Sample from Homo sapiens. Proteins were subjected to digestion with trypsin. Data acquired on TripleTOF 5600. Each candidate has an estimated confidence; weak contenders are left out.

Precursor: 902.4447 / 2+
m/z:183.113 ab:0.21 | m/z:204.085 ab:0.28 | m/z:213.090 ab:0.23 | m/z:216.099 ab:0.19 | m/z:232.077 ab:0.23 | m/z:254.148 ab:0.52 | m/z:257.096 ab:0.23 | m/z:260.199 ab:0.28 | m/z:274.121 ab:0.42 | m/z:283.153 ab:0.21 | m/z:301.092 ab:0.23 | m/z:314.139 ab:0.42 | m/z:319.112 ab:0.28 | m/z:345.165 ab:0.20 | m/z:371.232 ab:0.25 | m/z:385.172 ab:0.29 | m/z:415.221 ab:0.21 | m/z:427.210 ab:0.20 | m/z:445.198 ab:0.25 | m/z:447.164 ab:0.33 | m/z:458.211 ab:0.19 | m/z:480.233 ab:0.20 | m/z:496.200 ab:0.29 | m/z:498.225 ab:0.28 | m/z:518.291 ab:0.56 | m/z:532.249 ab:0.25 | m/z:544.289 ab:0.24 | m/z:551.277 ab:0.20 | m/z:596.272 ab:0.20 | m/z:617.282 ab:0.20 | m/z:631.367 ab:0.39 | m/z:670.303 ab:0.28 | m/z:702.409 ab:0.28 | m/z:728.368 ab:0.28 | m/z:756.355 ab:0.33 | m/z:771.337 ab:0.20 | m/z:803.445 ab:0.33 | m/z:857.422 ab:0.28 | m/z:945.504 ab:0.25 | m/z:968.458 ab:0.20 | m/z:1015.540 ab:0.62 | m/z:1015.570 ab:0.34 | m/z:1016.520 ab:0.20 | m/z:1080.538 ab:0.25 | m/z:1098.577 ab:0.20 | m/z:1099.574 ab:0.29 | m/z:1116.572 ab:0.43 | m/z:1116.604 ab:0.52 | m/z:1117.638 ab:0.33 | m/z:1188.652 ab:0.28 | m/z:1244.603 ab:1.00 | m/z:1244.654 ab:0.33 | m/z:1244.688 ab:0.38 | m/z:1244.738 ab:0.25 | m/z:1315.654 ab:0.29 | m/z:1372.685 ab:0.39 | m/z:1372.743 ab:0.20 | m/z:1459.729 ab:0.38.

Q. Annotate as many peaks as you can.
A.
y2+: 260.199
y4+: 518.291
y5+: 631.367
y6+: 702.409
y7+: 803.445
y9+: 1015.540
y10+: 1116.572
y12+: 1244.654
y13+: 1315.654
y14+: 1372.685
y15+: 1459.729
b2+: 274.121
b3+: 345.165
b7+: 617.282
y3-H2O+: 371.232
y10-H2O+: 1098.577
b8-H2O+: 670.303
b9-H2O+: 771.337
int. ASG: 216.099
int. ATPD: 385.172
int. TAIE: 415.221

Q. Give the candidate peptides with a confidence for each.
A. LC(+57.02)ASGAGATPDTAIEEIK
Conf.: 0.99

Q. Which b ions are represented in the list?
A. b2, b3 and b7.